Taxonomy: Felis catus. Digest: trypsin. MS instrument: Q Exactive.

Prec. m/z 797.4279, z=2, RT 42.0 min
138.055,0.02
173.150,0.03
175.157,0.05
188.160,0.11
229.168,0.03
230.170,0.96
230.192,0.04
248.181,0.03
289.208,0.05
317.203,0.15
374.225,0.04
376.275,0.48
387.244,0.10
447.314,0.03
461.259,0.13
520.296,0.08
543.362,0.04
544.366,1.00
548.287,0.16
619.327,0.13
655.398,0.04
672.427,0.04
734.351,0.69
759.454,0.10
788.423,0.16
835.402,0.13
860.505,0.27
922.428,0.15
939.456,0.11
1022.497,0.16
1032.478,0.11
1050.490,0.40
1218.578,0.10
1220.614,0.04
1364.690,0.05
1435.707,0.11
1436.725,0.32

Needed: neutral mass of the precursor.
Subtract 1.00728 from the m/z and multiply the result by 2: 1592.841 Da.

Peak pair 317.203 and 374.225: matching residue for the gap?
A difference of 57.022 is observed; it matches glycine (G), residue mass 57.021.

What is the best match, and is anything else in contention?
1) (tmt)-SGSSADTSQPAK(tmt)	0.99

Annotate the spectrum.
376.275	y1
447.314	y2
544.366	y3
672.427	y4
759.454	y5
860.505	y6
317.203	b1
374.225	b2
461.259	b3
548.287	b4
619.327	b5
734.351	b6
835.402	b7
922.428	b8
1050.490	b9
1218.578	b11
655.398	y4-NH3
1032.478	b9-H2O
289.208	a1
520.296	a4
1022.497	a9
788.423	p-H2O 2+
230.170	intact tag

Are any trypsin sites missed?
None present.